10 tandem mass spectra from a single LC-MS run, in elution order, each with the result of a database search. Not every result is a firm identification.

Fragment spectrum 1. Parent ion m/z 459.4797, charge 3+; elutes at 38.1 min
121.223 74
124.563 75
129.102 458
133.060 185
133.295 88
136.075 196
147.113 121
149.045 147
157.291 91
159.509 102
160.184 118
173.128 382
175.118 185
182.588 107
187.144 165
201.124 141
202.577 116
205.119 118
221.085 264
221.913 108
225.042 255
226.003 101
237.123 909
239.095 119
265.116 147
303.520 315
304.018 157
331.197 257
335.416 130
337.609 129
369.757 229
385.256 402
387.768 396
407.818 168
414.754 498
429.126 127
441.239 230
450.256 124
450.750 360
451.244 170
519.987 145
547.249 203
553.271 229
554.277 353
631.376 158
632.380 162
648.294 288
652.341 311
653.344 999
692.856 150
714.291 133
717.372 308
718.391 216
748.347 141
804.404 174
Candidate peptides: no confident match

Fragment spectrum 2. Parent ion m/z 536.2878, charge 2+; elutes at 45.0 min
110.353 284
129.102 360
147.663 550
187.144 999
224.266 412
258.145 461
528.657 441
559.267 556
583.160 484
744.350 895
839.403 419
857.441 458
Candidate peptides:
#1 ITIGQGPEEK 0.90
Monoisotopic mass: 1070.5608 Da | Matched intensity: 59%
Identified fragments:
| m/z | ion |
|---|---|
| 129.102 | y1-H2O |
| 187.144 | a2 |
| 258.145 | y2-H2O |
| 559.267 | y5 |
| 744.350 | y7 |
| 857.441 | y8 |

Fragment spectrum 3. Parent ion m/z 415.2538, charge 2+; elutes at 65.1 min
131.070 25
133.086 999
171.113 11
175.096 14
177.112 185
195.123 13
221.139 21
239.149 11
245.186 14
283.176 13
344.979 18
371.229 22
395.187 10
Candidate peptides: no reliable match

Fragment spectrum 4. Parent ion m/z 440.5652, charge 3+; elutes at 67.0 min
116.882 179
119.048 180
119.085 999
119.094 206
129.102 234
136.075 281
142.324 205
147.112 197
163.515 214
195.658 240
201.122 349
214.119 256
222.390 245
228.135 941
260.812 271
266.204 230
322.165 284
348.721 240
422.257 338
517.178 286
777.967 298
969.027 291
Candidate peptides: not identified

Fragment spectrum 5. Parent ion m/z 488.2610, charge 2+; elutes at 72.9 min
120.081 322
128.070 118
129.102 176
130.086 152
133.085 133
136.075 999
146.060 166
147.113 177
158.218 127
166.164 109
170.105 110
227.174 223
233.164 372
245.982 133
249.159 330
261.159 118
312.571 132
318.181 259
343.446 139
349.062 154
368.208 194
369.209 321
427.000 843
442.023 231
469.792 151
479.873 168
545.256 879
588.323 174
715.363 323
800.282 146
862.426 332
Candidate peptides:
#1 IFGLPGDEK 0.90
Monoisotopic mass: 974.5073 Da | Matched intensity: 38%
Identified fragments:
| m/z | ion |
|---|---|
| 120.081 | immonium F |
| 129.102 | y1-H2O |
| 130.086 | y1-NH3 |
| 147.113 | y1 |
| 233.164 | a2 |
| 261.159 | b2 |
| 318.181 | b3 |
| 545.256 | y5 |
| 715.363 | y7 |
| 862.426 | y8 |

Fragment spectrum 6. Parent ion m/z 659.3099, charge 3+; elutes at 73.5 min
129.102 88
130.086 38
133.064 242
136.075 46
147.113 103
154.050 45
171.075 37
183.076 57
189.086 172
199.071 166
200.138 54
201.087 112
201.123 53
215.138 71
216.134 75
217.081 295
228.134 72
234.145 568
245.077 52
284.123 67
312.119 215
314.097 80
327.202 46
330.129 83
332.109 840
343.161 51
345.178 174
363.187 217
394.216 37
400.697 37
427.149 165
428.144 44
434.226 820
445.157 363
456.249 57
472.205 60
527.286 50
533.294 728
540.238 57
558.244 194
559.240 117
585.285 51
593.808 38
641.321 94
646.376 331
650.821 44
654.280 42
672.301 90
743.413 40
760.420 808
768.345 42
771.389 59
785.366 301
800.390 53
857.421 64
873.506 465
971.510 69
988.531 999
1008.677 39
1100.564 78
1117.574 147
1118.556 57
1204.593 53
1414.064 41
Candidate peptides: no peptide assigned

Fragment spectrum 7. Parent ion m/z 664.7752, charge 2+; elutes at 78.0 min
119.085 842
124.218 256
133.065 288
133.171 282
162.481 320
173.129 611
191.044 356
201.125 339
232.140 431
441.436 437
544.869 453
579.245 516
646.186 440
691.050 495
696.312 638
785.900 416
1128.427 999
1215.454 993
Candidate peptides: no confident match

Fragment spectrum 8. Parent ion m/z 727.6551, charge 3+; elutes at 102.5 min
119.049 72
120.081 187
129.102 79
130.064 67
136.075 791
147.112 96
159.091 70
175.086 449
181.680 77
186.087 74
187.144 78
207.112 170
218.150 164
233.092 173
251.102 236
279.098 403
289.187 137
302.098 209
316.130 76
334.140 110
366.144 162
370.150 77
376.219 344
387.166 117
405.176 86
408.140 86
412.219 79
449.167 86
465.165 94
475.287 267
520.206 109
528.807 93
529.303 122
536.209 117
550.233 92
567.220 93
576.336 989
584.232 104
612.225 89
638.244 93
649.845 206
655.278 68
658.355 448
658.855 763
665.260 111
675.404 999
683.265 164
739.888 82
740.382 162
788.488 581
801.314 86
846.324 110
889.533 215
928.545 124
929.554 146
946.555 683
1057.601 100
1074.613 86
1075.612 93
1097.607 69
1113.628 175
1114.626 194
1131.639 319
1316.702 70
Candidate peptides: unassigned

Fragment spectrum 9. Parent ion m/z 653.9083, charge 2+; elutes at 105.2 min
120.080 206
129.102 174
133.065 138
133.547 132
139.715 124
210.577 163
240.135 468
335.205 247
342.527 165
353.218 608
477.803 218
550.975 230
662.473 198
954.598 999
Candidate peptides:
#1 (pyro)-QKIPSIVALINK 0.60
Identified fragments:
| m/z | ion |
|---|---|
| 129.102 | y1-H2O |
| 240.135 | b2 |
| 335.205 | b3-H2O |
| 353.218 | b3 |
| 477.803 | y9++ |
| 954.598 | y9 |

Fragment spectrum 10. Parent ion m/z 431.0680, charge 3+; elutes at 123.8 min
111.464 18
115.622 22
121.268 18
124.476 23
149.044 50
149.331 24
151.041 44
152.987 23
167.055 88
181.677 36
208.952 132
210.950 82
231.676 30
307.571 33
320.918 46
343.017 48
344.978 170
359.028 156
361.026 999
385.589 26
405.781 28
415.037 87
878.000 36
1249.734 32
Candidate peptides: no confident match

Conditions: Taxon: Arabidopsis thaliana. Sample details: material: leaf; extract: anti-GFP immunoprecipitate, on-bead tryptic digest. The enzyme used for digestion was trypsin. MS used: LTQ Orbitrap.